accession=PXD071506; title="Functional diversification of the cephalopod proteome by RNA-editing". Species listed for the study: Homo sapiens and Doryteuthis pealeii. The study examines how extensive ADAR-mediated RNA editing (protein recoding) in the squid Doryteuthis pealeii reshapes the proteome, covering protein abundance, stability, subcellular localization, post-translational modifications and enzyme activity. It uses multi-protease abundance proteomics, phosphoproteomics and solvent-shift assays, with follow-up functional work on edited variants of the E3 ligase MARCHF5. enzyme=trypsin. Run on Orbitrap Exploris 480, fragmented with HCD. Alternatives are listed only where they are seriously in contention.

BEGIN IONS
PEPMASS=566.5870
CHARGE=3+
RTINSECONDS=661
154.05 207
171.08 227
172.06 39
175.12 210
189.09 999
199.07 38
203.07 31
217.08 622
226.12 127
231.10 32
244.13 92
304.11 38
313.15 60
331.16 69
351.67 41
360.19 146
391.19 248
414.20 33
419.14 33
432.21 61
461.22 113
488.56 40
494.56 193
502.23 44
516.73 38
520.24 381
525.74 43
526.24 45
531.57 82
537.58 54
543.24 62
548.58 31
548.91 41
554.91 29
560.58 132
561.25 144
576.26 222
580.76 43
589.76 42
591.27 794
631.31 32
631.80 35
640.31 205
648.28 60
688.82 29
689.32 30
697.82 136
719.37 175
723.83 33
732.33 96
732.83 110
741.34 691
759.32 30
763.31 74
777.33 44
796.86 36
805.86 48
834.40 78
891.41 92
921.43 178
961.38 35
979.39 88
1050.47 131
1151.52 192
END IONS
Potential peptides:
* SESDKTESDKAESER (0.99)
PTMs: none; Monoisotopic mass: 1696.7388 Da; Precursor error: +0.2 ppm; Explained intensity: 85%; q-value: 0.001; Source protein: Neurofilament protein (NF220, Q25388); Observed mass: 1696.739 Da; Residues whose order the peaks leave open: S13-E14
Labelled peaks: 175.12 (y(1)); 391.19 (y(3)); 520.24 (y(4)); 591.27 (y(5)); 719.37 (y(6)); 360.19 (y(6)²⁺); 834.40 (y(7)); 921.43 (y(8)); 461.22 (y(8)²⁺); 1050.47 (y(9)); 525.74 (y(9)²⁺); 1151.52 (y(10)); 576.26 (y(10)²⁺); 640.31 (y(11)²⁺); 697.82 (y(12)²⁺); 741.34 (y(13)²⁺); 494.56 (y(13)³⁺); 805.86 (y(14)²⁺); 537.58 (y(14)³⁺); 217.08 (b(2)); 304.11 (b(3)); 419.14 (b(4)); 648.28 (b(6)); 777.33 (b(7)); 979.39 (b(9)); 589.76 (b(11)²⁺); 502.23 (y(4)-H2O); 351.67 (y(6)-NH3²⁺); 516.73 (y(9)-H2O²⁺); 631.31 (y(11)-H2O²⁺); 631.80 (y(11)-NH3²⁺); 688.82 (y(12)-H2O²⁺); 689.32 (y(12)-NH3²⁺); 732.33 (y(13)-H2O²⁺); 796.86 (y(14)-H2O²⁺); 199.07 (b(2)-H2O); 759.32 (b(7)-H2O); 961.38 (b(9)-H2O); 580.76 (b(11)-H2O²⁺); 189.09 (a(2)); 560.58 (prec-H2O³⁺); 203.07 (int(SD)); 231.10 (int(TE)); 244.13 (int(DK)); 313.15 (int(SDK-H2O)); 331.16 (int(SDK)); 432.21 (int(SDKT)); 526.24 (y(9)²⁺ isotope); 732.83 (y(13)-H2O²⁺ isotope)